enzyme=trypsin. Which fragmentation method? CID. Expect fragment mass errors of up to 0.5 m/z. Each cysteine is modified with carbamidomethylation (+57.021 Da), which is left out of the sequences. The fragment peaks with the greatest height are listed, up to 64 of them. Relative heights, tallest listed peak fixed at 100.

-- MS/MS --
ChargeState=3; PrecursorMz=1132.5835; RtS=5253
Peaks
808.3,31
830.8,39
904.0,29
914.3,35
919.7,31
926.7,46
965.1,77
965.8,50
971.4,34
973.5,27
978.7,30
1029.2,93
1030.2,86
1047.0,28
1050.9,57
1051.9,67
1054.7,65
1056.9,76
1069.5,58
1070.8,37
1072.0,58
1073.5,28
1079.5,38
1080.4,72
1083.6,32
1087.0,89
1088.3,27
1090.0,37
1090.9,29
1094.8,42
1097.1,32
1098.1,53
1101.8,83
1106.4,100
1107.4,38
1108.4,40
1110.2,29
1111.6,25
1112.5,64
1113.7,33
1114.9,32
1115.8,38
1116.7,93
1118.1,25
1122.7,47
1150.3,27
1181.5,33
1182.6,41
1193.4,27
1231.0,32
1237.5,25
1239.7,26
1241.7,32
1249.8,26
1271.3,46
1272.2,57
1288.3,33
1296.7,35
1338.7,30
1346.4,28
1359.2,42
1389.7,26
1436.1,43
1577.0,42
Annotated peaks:
808.3 → y8
971.4 → y9
1080.4 → y19++
1108.4 → b19++
1181.5 → y11
1193.4 → y21++
1237.5 → b11
1249.8 → y22++
1296.7 → y12
1338.7 → b12
1436.1 → y25++
1577.0 → b28++
First choice: VEALLQEDLLLTKPEMFEN[Deamidated]PLYGSVSSFPK (moderate)